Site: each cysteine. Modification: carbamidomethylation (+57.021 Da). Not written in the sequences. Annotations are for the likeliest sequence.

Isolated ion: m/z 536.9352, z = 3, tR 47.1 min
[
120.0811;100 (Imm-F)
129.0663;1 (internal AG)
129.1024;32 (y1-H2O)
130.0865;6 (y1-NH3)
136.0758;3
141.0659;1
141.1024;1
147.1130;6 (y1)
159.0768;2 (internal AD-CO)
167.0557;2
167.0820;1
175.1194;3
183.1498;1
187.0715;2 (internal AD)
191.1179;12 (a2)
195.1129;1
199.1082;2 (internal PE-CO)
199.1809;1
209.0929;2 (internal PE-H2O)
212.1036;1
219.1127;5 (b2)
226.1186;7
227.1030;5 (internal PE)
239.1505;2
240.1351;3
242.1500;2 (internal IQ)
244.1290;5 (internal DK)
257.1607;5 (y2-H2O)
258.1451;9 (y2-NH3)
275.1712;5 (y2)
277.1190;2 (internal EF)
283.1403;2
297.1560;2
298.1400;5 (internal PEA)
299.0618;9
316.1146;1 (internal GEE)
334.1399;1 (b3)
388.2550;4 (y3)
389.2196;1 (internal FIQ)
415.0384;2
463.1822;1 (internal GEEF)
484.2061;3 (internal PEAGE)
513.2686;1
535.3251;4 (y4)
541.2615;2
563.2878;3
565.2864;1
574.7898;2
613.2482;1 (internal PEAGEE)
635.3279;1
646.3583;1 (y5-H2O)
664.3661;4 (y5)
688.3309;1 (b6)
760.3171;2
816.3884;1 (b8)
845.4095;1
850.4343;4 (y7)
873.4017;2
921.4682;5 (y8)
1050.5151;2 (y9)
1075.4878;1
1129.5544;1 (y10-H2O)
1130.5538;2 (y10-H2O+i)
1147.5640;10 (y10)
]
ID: FADKPEAGEEFIQK (high)
Elemental formula: C73H109N17O24 | Theoretical neutral mass: 1607.7831 Da | Explained intensity: 81% | Bond coverage: 12 of 13 | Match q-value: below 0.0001 | Source protein: Hydroxyacyl-coenzyme A dehydrogenase, mitochondrial (hadh, A0A8C4ENF5) | Residues: 77-90 | Protein's organism: Dicentrarchus labrax

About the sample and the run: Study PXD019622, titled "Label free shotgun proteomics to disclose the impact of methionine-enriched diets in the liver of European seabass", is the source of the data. Taxon: Dicentrarchus labrax. Experimental condition: material: liver; time: 85 days of feeding. Enzymatic digestion was performed using trypsin. What were the spectra measured on? Q Exactive.